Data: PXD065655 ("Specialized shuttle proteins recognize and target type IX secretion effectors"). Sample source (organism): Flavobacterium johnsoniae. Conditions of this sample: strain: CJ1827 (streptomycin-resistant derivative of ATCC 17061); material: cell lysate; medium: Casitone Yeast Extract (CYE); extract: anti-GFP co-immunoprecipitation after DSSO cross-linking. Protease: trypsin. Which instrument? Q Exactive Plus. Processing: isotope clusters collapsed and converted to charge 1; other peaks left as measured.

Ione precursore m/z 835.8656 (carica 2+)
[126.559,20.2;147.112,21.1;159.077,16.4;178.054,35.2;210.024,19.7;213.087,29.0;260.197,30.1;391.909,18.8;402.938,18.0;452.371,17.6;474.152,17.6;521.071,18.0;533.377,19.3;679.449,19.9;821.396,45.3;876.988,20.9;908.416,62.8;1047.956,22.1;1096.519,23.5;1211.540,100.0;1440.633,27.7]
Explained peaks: 147.112 is y(1), 159.077 is GT internal, 213.087 is b(2)-H2O, 260.197 is y(2), 821.396 is y(7), 908.416 is y(8), 1096.519 is y(10), 1211.540 is y(11), 1440.633 is y(14)
Hits:
1) ETAGTDSTSSTEEDLK | 90%
PTMs: none | Elemental formula: C65H107N17O34 | Explained intensity: 59% | Bond coverage: 7 of 15 | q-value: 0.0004 | Source protein: DUF306 domain-containing protein (Fjoh_4623, A5FB06) | Location: 24-39 | Protein's organism: Flavobacterium johnsoniae | Observed mass: 1669.717 Da